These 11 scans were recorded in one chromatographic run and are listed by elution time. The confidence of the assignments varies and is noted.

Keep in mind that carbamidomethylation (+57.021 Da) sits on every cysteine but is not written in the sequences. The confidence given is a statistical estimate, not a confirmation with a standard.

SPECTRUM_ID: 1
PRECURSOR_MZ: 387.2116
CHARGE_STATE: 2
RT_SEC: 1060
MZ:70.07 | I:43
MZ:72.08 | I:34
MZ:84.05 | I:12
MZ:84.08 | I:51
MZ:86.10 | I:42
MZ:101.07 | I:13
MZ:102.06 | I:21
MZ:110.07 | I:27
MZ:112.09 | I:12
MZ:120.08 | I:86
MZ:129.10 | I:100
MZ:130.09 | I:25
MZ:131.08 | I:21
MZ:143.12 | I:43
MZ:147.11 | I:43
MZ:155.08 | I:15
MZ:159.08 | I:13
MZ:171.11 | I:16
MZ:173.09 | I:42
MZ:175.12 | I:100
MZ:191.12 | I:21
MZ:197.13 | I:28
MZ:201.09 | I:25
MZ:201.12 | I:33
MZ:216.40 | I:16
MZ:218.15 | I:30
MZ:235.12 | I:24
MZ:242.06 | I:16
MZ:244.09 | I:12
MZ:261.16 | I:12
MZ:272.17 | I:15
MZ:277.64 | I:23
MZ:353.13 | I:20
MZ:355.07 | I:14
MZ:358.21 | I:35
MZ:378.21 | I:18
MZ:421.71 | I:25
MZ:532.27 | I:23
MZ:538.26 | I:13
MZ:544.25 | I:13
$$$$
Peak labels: 147.11 = y(1) +K, 218.15 = y(2) +A, 532.27 = y(5) +AQD, 129.10 = y(1)-H2O, 130.09 = y(1)-NH3, 201.12 = y(2)-NH3, 538.26 = b(5)-H2O, 101.07 = a(1), 378.21 = precursor-H2O++, 84.05 = Imm-Q-NH3, 84.08 = Imm-K-NH3, 86.10 = Imm-L/I
What it could be:
- QLAQDAK | 60%
- anything else | 40%

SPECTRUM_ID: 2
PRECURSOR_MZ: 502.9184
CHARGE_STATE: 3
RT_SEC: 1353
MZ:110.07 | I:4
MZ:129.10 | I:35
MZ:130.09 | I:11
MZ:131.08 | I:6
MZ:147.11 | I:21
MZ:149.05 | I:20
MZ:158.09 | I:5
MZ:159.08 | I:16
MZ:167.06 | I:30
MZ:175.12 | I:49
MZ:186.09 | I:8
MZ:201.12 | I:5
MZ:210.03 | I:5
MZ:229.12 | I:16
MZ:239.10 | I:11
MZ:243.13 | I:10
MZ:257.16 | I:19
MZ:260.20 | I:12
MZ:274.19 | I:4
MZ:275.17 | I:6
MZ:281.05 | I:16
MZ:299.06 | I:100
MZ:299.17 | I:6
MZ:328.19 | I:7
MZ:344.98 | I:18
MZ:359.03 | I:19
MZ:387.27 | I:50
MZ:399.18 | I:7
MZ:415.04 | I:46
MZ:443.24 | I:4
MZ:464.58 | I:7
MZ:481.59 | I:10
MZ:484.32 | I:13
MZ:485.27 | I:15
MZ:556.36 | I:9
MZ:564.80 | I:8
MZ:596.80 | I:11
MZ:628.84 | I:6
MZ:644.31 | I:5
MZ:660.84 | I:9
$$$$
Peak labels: 147.11 = y(1) +K, 260.20 = y(2) +L, 596.80 = y(10)++, 660.84 = y(11)++ +K, 464.58 = y(12)+++ +A, 129.10 = y(1)-H2O, 130.09 = y(1)-NH3, 564.80 = y(10)-CH4SO++, 628.84 = y(11)-CH4SO++, 159.08 = a(2), 481.59 = precursor-CH4SO+++
What it could be:
- DAKDR[Methyl]PCAAM[Oxidation]TLK | 75%
- DAK[Methyl]DRPCAAM[Oxidation]TLK | 5%
- anything else | 20%
The doubt is over which residue is modified.

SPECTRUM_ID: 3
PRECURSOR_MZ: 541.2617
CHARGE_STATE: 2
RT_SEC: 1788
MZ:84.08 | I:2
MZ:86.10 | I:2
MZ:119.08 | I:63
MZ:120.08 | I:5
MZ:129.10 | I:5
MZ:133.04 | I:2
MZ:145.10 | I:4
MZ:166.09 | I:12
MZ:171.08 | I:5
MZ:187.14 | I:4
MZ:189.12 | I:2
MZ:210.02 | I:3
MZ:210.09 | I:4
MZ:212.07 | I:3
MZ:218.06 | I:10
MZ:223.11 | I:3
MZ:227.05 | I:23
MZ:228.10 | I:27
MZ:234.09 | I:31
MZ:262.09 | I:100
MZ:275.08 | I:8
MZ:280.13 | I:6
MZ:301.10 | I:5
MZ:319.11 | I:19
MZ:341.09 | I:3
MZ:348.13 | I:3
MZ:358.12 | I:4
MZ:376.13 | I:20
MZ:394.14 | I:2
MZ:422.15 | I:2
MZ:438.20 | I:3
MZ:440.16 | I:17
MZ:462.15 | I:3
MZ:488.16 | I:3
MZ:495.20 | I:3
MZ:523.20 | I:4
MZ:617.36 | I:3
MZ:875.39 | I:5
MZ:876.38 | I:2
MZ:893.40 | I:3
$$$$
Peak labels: 189.12 = y(2) +VA, 893.40 = b(8), 875.39 = b(8)-H2O, 876.38 = b(8)-NH3, 438.20 = b(8)-H2O++, 84.08 = Imm-K-NH3, 120.08 = Imm-F
What it could be:
- KTFGEDQSVA | 60%
- anything else | 40%

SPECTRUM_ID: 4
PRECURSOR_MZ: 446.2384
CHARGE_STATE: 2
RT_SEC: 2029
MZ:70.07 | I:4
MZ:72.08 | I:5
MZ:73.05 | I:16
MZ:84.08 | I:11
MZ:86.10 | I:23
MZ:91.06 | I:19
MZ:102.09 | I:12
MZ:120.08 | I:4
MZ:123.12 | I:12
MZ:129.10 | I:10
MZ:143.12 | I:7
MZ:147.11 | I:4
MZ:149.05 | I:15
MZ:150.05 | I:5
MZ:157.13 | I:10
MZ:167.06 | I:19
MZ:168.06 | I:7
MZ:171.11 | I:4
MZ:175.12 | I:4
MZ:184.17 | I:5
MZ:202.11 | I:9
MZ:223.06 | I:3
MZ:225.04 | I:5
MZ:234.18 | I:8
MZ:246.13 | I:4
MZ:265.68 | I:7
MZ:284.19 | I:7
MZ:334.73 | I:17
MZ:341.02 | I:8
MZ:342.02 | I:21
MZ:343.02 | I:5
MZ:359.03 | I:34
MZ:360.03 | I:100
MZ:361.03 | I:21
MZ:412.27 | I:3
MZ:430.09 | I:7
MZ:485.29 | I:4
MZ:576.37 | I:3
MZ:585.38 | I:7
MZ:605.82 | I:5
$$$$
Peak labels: 175.12 = y(1) +R, 171.11 = b(2) +IG, 143.12 = a(2), 70.07 = Imm-P, 86.10 = Imm-L/I, 120.08 = Imm-F
What it could be:
- IGSPNFTR | 25%
- anything else | 75%

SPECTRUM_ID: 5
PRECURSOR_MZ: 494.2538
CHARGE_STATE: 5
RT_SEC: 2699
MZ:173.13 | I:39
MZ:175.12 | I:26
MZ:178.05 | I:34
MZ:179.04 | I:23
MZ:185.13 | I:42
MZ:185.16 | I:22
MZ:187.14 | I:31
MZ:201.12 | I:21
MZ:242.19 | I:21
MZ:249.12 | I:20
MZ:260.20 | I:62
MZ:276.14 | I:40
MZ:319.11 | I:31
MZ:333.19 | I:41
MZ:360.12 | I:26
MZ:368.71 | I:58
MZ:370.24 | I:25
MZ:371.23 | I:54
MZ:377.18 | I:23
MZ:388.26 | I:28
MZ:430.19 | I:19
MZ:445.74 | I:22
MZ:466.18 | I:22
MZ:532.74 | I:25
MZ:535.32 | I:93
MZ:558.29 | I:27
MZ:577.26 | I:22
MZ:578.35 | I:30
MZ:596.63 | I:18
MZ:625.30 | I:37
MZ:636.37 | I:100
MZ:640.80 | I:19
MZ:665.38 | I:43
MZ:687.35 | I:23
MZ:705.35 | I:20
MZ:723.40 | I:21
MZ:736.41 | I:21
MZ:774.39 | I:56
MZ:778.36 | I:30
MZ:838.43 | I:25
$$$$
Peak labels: 175.12 = y(1) +R, 578.35 = y(5), 665.38 = y(6) +S, 333.19 = y(6)++, 736.41 = y(7) +A, 368.71 = y(7)++
What it could be:
- ESFELNKKPETNQWASGAFKR | 60%
- anything else | 40%

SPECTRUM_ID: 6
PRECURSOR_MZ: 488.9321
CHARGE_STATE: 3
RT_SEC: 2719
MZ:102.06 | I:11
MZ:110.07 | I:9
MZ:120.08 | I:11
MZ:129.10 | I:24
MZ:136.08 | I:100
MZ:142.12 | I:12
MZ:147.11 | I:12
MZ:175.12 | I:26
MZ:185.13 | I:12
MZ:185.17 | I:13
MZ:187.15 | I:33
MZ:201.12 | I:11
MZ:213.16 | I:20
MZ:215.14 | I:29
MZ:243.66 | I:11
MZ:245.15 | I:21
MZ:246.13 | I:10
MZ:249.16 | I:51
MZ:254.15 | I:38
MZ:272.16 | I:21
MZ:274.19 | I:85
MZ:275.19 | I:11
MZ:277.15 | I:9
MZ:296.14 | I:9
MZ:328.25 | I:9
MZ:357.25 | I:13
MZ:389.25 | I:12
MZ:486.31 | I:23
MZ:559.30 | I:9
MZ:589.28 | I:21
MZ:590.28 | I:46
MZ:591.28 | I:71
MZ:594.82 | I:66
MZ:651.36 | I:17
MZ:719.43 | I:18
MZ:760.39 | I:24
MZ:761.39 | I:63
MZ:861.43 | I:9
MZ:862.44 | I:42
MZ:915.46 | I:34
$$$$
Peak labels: 175.12 = y(1) +R, 274.19 = y(2) +V, 559.30 = y(10)++, 594.82 = y(11)++ +A, 651.36 = y(12)++ +L, 277.15 = b(2) +YL, 249.16 = a(2), 136.08 = Imm-Y
What it could be:
- YLAGDRVTLSDVR | 85%
- anything else | 15%

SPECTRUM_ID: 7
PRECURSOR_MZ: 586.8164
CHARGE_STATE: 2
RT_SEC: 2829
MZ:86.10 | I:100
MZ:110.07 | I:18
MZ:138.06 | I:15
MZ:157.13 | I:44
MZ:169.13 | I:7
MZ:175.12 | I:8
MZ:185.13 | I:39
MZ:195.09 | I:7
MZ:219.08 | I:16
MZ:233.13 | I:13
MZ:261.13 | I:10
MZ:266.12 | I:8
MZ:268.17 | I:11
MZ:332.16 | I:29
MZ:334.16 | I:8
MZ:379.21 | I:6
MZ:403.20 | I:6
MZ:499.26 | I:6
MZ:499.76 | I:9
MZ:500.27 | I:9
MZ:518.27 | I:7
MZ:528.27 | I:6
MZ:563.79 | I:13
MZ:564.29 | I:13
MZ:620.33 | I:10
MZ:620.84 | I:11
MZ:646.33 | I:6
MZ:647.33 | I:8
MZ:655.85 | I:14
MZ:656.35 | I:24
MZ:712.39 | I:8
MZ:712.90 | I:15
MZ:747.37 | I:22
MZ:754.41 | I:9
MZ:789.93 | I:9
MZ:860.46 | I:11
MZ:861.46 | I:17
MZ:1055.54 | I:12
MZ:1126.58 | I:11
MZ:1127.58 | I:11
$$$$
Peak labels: no ion series assigned
What it could be: unassigned
Some peaks fit a peptide that may have been co-isolated: IAM[Oxidation]LAIAGHLTQQNTR, charge 3, m/z 585.32; its peaks: 175.12 = y(1), 185.13 = b(2), 332.16 = b(3), 518.27 = y(4), 646.33 = y(5), 747.37 = y(6), 860.46 = y(7)

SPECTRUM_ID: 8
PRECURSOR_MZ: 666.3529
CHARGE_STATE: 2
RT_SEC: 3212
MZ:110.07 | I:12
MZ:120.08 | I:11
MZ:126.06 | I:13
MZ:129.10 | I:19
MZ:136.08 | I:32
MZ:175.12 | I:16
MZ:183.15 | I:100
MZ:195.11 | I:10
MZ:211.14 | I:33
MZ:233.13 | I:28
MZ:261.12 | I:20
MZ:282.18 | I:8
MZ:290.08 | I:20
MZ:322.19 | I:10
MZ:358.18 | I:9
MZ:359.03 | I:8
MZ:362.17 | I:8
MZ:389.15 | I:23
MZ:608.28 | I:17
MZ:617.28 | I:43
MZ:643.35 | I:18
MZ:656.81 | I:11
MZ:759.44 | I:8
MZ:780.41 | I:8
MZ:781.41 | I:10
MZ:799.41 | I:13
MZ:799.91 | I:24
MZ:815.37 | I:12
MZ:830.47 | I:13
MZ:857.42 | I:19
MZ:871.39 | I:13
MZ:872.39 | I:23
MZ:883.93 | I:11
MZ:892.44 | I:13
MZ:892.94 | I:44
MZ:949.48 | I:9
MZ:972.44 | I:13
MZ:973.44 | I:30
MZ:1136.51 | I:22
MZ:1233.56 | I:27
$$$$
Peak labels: no ion series assigned
What it could be: no confident match

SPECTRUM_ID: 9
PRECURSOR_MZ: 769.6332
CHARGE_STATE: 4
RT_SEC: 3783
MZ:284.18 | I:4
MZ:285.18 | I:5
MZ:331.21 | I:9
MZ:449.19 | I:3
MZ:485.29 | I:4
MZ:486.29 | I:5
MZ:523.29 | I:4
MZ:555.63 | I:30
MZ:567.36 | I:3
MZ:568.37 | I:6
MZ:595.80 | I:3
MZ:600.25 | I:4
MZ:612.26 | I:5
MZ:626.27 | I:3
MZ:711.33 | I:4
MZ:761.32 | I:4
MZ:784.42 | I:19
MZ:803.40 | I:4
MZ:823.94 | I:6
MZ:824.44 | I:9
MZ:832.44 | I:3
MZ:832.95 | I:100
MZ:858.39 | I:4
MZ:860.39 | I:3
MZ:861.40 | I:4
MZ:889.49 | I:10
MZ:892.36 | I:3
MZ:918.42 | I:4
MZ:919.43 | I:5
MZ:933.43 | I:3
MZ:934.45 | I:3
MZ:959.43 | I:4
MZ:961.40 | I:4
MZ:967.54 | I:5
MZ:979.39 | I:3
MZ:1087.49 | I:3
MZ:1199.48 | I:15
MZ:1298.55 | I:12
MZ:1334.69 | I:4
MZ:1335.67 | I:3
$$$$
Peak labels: no ion series assigned
What it could be: no confident match

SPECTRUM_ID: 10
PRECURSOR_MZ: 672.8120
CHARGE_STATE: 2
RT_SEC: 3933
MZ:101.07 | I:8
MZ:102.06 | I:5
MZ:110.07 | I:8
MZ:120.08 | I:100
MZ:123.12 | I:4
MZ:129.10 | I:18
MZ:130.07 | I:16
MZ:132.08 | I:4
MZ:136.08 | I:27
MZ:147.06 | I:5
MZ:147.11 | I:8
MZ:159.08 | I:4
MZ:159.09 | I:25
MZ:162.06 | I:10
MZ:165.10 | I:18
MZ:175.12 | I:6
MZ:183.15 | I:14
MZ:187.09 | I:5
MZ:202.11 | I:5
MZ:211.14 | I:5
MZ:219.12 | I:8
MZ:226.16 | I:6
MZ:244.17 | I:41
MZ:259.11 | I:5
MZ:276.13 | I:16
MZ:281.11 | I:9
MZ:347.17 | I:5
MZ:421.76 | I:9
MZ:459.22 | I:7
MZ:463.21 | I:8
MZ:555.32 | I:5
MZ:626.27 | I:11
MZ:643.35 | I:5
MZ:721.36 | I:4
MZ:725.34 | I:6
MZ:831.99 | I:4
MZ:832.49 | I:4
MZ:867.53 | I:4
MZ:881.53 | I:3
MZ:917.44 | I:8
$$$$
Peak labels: no ion series assigned
What it could be: no confident match

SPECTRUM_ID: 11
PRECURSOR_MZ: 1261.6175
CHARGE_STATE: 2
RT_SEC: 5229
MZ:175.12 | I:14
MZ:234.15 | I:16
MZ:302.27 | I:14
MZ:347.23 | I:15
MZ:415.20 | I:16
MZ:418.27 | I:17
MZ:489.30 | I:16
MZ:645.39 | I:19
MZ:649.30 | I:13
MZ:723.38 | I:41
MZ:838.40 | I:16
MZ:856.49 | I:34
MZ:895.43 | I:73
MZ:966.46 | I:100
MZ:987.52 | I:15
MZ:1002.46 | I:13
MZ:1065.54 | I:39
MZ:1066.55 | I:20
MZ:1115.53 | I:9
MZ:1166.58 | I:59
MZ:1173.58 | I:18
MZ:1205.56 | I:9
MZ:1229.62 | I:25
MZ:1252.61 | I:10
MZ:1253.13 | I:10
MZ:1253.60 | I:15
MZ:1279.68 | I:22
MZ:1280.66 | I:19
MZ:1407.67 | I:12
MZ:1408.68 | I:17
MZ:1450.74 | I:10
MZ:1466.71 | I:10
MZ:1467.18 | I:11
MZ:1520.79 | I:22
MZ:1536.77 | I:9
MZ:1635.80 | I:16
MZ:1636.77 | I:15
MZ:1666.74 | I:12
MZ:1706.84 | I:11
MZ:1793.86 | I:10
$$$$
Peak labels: no ion series assigned
What it could be: unassigned

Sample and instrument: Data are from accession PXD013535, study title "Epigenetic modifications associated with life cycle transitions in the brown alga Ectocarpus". The sample was sourced from Ectocarpus siliculosus. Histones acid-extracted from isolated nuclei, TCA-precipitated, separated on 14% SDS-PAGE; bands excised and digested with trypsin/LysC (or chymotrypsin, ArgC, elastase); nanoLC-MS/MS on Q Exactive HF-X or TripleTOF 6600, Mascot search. The sample: strain: Ec32; material: histones from isolated nuclei; extract: acid-extracted histones, SDS-PAGE gel band, protease digest. The proteins underwent trypsin digestion. Acquired on Q Exactive HF-X with HCD.